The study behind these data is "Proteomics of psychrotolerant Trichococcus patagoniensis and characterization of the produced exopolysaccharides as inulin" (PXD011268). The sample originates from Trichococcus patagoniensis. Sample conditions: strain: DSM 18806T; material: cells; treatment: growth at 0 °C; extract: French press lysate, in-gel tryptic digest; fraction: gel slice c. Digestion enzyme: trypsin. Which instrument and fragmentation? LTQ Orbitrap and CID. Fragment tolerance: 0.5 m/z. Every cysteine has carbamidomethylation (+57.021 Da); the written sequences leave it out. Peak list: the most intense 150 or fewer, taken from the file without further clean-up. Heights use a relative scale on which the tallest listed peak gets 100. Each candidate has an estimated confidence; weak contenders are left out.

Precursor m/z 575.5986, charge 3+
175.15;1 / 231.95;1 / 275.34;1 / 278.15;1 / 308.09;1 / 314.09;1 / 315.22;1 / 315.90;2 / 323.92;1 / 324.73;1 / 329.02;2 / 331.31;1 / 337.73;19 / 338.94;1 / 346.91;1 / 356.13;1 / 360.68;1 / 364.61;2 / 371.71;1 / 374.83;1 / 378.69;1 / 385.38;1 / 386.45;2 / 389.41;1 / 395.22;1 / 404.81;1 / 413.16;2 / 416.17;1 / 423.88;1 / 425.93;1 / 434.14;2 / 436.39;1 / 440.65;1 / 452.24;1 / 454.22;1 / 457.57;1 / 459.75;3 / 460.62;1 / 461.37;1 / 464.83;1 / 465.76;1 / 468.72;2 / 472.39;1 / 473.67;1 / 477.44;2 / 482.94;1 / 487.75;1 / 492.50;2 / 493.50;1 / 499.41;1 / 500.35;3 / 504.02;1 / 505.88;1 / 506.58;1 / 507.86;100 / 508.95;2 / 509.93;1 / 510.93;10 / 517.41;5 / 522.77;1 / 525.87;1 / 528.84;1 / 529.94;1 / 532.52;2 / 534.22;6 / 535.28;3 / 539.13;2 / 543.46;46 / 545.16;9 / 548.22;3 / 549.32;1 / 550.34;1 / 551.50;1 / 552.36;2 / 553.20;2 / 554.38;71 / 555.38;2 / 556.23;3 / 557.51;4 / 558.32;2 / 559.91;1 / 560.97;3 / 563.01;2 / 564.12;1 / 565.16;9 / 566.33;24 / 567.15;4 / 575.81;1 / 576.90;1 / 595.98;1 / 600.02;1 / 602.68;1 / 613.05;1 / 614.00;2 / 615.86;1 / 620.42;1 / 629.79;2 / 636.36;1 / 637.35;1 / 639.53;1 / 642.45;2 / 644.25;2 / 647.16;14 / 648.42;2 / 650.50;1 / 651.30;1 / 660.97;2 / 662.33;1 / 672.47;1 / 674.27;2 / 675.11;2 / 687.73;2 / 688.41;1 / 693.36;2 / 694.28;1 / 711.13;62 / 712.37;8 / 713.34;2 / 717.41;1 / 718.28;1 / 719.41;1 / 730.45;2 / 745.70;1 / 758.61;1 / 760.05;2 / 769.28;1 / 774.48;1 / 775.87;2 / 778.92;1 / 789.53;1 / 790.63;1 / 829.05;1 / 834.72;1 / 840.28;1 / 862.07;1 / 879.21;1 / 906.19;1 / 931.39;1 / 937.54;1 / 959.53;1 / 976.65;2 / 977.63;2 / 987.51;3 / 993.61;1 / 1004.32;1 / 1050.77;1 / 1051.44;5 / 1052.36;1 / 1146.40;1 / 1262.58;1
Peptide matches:
1. M(ox)RYEDPAGDTGRQGR (almost certain, 99%)
Chemical formula: C68H109N25O26S; Calculated monoisotopic mass: 1723.7696 Da; Precursor error: +2.5 ppm; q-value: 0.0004; Observed mass: 1723.774 Da
Explained peaks:
m/z 337.73: y6++
m/z 507.86: y10++
m/z 565.16: y11++
m/z 711.13: b5 or y13++
m/z 1051.44: b9
m/z 1052.36: b9 isotope